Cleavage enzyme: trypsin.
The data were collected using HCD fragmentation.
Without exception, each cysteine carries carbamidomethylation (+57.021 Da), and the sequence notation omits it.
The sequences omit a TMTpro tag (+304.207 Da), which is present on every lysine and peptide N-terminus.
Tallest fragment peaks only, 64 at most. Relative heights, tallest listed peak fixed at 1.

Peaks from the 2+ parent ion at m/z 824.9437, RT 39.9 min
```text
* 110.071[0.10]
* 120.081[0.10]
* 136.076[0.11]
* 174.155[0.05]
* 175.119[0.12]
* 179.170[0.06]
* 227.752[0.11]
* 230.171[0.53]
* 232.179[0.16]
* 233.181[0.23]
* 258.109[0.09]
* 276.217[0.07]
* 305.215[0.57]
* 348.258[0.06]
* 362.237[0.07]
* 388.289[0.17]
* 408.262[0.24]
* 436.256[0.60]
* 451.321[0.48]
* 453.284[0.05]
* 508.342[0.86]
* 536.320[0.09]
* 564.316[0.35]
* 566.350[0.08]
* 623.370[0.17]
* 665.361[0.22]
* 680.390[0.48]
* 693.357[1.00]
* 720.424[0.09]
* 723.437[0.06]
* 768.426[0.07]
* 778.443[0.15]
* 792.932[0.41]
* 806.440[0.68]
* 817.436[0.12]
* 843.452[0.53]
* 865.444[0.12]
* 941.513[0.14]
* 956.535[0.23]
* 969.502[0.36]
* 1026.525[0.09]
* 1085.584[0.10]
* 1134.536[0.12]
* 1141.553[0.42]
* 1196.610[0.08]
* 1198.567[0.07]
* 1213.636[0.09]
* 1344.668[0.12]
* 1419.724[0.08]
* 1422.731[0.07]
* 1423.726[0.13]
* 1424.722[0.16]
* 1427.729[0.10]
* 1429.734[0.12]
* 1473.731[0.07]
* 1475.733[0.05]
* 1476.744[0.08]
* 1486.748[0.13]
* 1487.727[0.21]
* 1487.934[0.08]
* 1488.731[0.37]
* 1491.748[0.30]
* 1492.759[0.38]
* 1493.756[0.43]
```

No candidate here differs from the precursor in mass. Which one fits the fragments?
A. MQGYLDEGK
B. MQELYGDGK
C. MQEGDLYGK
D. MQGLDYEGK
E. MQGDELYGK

(B)
Matched b and y ions by option: 8 for A, 16 for B, 10 for C, 8 for D and 8 for E.

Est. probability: 0.90
Identified fragments: [(136.076, "immonium Y"), (258.109, "int. QE"), (305.215, "whole tag"), (408.262, "a1"), (436.256, "b1"), (451.321, "y1"), (508.342, "y2"), (536.320, "a2"), (564.316, "b2"), (623.370, "y3"), (665.361, "a3"), (680.390, "y4"), (693.357, "b3"), (778.443, "a4"), (806.440, "b4"), (843.452, "y5"), (941.513, "a5"), (956.535, "y6"), (969.502, "b5"), (1026.525, "b6"), (1085.584, "y7"), (1141.553, "b7"), (1196.610, "y8-NH3"), (1198.567, "b8"), (1213.636, "y8")]